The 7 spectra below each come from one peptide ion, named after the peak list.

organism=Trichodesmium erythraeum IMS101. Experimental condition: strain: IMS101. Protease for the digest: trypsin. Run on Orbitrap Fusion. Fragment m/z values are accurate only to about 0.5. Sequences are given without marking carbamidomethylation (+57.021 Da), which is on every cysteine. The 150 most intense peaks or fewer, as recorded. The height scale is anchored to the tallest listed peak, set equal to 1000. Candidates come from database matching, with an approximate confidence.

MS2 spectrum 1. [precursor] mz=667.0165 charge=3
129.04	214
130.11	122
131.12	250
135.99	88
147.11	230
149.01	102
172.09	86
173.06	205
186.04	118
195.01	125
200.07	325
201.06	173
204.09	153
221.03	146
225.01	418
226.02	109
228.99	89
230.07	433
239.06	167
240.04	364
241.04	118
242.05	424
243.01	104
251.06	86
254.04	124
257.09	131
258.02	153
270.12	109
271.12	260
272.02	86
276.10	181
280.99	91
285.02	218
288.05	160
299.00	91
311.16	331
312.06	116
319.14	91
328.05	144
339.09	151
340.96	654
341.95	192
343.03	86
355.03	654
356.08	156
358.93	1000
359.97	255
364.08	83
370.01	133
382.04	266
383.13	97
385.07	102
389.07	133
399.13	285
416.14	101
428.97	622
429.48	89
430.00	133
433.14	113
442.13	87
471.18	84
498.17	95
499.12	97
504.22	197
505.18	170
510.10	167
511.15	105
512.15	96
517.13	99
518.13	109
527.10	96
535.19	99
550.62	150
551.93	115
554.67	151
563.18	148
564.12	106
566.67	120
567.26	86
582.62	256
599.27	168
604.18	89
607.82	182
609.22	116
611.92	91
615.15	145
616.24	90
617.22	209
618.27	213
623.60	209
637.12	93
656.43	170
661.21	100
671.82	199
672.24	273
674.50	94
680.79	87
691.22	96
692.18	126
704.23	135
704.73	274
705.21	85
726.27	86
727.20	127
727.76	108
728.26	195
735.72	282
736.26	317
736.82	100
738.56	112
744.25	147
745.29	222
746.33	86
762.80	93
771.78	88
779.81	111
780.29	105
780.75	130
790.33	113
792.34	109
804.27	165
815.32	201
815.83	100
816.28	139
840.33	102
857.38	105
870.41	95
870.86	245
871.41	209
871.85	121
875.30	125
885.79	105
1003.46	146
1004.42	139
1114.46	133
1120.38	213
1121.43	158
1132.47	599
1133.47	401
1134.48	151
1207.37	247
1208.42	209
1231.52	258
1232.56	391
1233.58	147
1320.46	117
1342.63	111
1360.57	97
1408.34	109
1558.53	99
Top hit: IQQAAQQVEEEKLDIEK
ID confidence: 0.99
Other contenders: none found
Error: +0.4 ppm; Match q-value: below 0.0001; Protein: Beta-ketoacyl synthase (Tery_3819, Q10Y11); Taxon: Trichodesmium erythraeum; Observed mass: 1998.028 Da; Order not shown by the fragments: I1-Q2
Peak assignments: y9+ (1132.47); b2+ (242.05); b2-NH3+ (225.01); y9+ 13C (1133.47); y10+ (1231.52); y1+ (147.11); y6+ (745.29); y5+ (617.22); y14++ (815.32); y4+ (504.22); y2+ (276.10); b10++ (563.18); y12++ (744.25); y8+ (1003.46); y3+ (389.07); b3+ (370.01); y9++ (566.67); y13++ (779.81); precursor-H2O+++ (661.21); y6+ 13C (746.33)

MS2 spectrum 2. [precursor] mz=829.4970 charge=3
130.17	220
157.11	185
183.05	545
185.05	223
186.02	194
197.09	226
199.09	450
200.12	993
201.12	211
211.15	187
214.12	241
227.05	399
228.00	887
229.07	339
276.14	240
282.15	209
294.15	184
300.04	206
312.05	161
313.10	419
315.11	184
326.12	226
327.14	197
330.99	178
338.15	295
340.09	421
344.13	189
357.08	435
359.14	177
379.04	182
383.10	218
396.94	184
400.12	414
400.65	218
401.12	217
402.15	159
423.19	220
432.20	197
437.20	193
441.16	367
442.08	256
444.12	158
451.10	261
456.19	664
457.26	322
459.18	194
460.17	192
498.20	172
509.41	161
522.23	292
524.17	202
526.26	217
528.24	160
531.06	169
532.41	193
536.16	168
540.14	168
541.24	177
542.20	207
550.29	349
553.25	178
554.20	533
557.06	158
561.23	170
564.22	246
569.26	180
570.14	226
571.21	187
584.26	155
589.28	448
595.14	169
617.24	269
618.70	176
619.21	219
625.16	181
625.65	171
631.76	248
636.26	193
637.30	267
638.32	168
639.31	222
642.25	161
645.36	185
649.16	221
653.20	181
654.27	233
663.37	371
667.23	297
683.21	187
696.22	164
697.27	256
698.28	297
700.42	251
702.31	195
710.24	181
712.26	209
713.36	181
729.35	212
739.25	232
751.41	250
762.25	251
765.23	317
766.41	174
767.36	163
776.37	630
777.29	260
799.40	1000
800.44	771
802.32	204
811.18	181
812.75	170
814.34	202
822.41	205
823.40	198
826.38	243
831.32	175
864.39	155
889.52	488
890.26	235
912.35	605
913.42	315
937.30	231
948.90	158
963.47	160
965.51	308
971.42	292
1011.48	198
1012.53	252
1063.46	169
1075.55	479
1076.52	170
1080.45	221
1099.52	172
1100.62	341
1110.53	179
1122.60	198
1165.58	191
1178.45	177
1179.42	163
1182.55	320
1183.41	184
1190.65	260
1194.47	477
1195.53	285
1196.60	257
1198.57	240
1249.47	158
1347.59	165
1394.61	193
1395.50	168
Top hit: LLVISHILWNTGQVLPLTEIVK
ID confidence: 0.99
Other contenders: none found
Error: +0.8 ppm; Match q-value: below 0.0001; Protein: Aminotransferase, class V (Tery_0185, Q119Z8); Taxon: Trichodesmium erythraeum; Observed mass: 2485.469 Da; Order not shown by the fragments: I4-S5, N10-G12, V14-L15, T18-E19, I20-K22
Peak assignments: y7+ (799.40); y2-H2O+ (228.00); b7+ (776.37); y16++ or y8+ (912.35); b8+ (889.52); b9+ (1075.55); a2+ (199.09); y5+ (589.28); y7++ (400.12); b2+ (227.05); b6+ (663.37); b7+ 13C (777.29); b3+ (326.12); b5+ (526.26); y10-NH3+ (1122.60); y9+ (1011.48); y6+ (702.31); b6-H2O+ (645.36); y3+ (359.14); b9+ 13C (1076.52); b12+ (1347.59)

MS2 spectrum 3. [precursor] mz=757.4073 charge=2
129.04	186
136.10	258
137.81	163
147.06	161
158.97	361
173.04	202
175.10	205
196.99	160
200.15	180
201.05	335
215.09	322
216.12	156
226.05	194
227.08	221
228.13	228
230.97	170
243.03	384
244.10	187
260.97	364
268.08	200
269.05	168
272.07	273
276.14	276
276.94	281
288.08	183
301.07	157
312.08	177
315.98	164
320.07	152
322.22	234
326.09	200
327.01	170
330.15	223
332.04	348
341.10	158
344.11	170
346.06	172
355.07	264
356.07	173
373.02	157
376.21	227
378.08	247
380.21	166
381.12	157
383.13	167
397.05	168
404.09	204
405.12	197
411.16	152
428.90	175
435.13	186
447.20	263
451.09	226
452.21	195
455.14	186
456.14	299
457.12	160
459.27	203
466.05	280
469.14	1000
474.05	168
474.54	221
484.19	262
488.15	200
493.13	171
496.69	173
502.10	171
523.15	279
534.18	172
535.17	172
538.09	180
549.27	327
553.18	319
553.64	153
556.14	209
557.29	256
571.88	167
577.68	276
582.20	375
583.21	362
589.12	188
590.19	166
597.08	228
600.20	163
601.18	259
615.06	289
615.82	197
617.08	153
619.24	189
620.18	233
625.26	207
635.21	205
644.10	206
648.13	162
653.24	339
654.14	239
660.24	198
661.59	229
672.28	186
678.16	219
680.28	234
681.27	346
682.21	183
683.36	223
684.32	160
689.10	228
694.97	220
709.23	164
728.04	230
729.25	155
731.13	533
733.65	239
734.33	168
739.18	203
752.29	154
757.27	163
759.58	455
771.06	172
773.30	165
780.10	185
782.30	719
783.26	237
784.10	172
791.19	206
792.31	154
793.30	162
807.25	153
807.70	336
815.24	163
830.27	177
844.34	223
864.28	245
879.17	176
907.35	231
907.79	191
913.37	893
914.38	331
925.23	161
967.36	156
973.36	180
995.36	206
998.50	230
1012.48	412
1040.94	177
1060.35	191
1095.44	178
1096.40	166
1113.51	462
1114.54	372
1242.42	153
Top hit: SALETVMTVLHAGGK
ID confidence: 0.99
Other contenders: none found
Error: +2.0 ppm; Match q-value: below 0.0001; Protein: DNA topoisomerase (ATP-hydrolyzing) (Tery_3961, Q10XN8); Taxon: Trichodesmium erythraeum; Observed mass: 1512.800 Da; Order not shown by the fragments: S1-A2
Peak assignments: y5+ (469.14); y9+ (913.37); y8+ (782.30); y11+ (1113.51); y10+ (1012.48); y3-H2O+ (243.03); y6+ (582.20); y11+ 13C (1114.54); y3+ (260.97); b2+ (158.97); y4+ (332.04); y7+ (681.27); y9+ 13C (914.38); b3+ (272.07); b5-H2O+ (484.19); b6+ (601.18); y8+ 13C (783.26); y5-H2O+ (451.09); y7+ 13C (682.21); b5+ (502.10); b8-H2O+ (815.24); y1+ (147.06)

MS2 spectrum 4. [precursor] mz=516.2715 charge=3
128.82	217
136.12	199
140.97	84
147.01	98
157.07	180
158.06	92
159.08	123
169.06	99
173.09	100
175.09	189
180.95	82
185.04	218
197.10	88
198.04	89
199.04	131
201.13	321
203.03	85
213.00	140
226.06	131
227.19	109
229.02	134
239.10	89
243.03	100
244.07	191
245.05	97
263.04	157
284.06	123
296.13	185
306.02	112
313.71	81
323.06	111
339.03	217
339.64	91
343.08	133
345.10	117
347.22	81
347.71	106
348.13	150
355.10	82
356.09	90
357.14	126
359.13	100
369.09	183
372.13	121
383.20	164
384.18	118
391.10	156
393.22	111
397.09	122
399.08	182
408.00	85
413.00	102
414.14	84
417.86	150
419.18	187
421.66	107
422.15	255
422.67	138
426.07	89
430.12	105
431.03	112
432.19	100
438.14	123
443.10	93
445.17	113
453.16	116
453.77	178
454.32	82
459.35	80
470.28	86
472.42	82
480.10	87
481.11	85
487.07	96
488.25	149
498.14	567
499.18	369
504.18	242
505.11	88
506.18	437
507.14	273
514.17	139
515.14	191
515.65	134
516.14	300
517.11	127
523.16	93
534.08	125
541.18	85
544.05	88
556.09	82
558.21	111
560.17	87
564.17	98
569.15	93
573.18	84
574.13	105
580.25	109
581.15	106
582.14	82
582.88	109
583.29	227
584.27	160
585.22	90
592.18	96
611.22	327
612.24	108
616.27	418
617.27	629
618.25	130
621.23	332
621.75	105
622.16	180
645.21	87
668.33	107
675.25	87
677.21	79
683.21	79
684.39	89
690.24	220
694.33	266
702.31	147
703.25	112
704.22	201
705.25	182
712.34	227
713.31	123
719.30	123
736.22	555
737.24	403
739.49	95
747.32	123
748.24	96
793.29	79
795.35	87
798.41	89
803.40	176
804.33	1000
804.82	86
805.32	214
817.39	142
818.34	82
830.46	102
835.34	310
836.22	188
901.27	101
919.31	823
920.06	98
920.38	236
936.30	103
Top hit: RNINLTVDDSLMR
ID confidence: 0.99
Other contenders: none found
Error: -0.4 ppm; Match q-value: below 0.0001; Protein: Carboxymethylenebutenolidase (Tery_0392, Q119G4); Taxon: Trichodesmium erythraeum; Observed mass: 1545.793 Da; Order not shown by the fragments: R1-N4, L11-M12
Peak assignments: b4+ (498.14); y6+ (736.22); y4+ (506.18); y5+ (621.23); b5+ (611.22); y7+ (835.34); b6+ (712.34); y1+ (175.09); y7+ 13C (836.22); y3+ (419.18); b6+ 13C (713.31); b5+ 13C (612.24); y8+ (936.30); a2+ (243.03); b7-H2O+ (793.29)

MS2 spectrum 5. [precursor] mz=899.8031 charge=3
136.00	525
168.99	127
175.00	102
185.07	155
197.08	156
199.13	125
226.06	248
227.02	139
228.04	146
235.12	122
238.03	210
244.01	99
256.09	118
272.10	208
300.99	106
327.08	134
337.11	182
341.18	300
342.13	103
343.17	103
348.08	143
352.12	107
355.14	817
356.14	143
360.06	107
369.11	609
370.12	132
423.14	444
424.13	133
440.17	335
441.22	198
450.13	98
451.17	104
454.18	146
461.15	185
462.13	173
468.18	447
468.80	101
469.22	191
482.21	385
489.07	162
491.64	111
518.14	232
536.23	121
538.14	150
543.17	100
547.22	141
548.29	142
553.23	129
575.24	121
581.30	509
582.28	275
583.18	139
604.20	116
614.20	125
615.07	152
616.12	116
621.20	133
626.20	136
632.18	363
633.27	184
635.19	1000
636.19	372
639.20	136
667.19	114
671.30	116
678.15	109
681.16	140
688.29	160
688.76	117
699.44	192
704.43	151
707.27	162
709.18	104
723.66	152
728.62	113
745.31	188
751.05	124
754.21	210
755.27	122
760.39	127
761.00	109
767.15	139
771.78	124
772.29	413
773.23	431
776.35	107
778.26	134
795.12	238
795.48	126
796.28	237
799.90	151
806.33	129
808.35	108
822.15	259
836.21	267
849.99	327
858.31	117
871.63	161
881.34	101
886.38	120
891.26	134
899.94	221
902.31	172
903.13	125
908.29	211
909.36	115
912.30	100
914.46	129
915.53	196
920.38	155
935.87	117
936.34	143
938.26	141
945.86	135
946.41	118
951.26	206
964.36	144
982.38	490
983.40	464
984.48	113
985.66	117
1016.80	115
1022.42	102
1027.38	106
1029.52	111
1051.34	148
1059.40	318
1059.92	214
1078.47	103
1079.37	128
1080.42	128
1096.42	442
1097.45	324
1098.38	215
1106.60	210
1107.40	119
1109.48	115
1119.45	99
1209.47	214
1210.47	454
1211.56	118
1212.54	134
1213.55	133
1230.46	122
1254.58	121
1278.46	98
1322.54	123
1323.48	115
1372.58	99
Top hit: VPSAIIPQEYNYLINPLHPDFEK
ID confidence: 0.99
Other contenders: none found
Error: +0.9 ppm; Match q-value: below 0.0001; Protein: RES domain-containing protein (Tery_1503, Q115N5); Taxon: Trichodesmium erythraeum; Observed mass: 2696.387 Da; Order not shown by the fragments: V1-P2, S3-A4, P7-Q8, E9-N11, P16-L17, F21-K23
Peak assignments: y5+ (635.19); b4+ (355.14); imm Y (136.00); b6+ (581.30); y8+ (982.38); b5+ (468.18); y3+ (423.14); y9+ (1096.42); y6+ (772.29); y5+ 13C (636.19); a5+ (440.17); y9+ 13C (1097.45); y17++ (1059.40); y10+ (1209.47); b4-H2O+ (337.11); b12++ (688.29); b2+ (197.08); y4+ (538.14); b4+ 13C (356.14); b11+ (1212.54); y3+ 13C (424.13); b8+ (806.33); y11+ (1322.54); a3+ (256.09); y15++ (946.41); y11+ 13C (1323.48); y9-H2O+ (1078.47)

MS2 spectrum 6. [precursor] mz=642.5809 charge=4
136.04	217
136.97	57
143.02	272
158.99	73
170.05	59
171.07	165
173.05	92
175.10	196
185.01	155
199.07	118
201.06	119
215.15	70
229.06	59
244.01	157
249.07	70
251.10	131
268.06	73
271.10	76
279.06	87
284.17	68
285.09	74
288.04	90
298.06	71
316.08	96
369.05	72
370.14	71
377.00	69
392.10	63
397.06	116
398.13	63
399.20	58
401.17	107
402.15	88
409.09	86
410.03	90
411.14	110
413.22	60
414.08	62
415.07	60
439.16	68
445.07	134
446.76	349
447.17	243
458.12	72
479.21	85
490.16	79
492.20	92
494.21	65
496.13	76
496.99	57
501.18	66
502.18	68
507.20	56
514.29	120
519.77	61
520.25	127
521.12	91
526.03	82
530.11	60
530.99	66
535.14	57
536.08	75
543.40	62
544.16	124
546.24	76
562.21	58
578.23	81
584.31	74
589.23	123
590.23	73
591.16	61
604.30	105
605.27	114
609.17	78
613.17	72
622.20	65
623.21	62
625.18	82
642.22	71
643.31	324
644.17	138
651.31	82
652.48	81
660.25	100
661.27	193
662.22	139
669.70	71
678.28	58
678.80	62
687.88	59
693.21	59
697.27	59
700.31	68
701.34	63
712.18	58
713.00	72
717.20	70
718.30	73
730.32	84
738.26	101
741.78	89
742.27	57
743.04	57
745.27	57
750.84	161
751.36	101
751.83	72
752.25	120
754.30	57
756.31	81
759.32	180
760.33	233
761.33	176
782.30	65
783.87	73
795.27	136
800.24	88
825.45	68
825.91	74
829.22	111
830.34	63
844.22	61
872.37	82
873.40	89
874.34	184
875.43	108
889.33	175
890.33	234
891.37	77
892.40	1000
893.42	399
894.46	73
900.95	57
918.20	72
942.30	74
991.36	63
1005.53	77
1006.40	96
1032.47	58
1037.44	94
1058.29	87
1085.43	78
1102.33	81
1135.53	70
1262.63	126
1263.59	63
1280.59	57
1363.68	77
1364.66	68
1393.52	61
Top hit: VAGDYDLWFHTQEIPGSHLLLR
ID confidence: 0.99
Other contenders: none found
Error: -0.9 ppm; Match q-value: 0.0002; Protein: Rqc2 homolog RqcH (rqcH, Q110R4); Taxon: Trichodesmium erythraeum; Observed mass: 2566.294 Da; Order not shown by the fragments: V1-A2, G3-F9, Q12-E13
Peak assignments: y8+ (892.40); y8+ 13C (893.42); y8++ (446.76); a2+ (143.02); imm Y (136.04); y1+ (175.10); b2+ (171.07); y13++ (750.84); y7+ (795.27); y11+ (1262.63); y4+ (514.29); y3++ (201.06); y3+ (401.17); y6+ (738.26); y2+ (288.04); y5+ (651.31); y9+ (1005.53); y12+ (1363.68); imm W (158.99); y12+ 13C (1364.66); y11+ 13C (1263.59)

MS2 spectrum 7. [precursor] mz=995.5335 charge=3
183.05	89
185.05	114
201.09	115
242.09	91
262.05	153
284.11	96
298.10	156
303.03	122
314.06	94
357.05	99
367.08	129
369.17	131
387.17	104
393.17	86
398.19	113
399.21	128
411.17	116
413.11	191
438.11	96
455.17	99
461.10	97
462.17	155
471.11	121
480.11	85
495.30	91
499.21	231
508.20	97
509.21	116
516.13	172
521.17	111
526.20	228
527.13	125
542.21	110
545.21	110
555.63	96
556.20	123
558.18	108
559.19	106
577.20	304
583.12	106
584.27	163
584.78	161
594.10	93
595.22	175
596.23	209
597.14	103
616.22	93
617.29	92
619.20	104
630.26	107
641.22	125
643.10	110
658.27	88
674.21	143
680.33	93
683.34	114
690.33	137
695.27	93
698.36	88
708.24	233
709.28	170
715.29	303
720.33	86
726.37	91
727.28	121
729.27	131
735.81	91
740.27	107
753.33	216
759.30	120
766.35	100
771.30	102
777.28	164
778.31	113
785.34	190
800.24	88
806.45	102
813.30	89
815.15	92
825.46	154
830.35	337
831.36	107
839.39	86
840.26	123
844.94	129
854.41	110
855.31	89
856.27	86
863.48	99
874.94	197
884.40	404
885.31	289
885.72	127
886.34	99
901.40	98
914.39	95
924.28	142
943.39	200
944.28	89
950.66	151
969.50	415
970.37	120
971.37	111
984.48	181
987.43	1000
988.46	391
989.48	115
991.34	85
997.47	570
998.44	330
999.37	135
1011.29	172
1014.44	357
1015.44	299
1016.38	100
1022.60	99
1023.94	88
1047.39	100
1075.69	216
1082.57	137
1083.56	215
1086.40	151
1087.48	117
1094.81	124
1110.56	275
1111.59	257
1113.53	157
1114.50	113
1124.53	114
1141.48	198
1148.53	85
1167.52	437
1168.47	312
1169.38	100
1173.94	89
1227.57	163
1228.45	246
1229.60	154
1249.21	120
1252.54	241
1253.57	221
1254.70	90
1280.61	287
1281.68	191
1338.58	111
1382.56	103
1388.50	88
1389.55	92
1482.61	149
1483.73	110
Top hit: VIRPSEAMLLGLTTNGNMVPLSIDSIKD
ID confidence: 0.99
Other contenders: none found
Error: +2.2 ppm; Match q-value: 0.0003; Protein: Uncharacterized protein (Tery_4878, Q10VB6); Taxon: Trichodesmium erythraeum; Observed mass: 2983.579 Da; Order not shown by the fragments: V1-R3, P4-A7, M8-L9, T13-V19, P20-L21, S25-I26, K27-D28
Peak assignments: y9+ (987.43); b11+ (1167.52); a9+ or y9-H2O+ (969.50); b8+ or b17++ (884.40); y9+ 13C (988.46); b11+ 13C (1168.47); y5+ (577.20); b12+ (1280.61); b10+ (1110.56); b9++ (499.21); b7+ (753.33); b12+ 13C (1281.68); y7+ (777.28); b11++ (584.27); y4+ (462.17); y2+ (262.05); y6+ (690.33); b3+ (369.17); y7-H2O+ (759.30); a2+ or b3++ (185.05)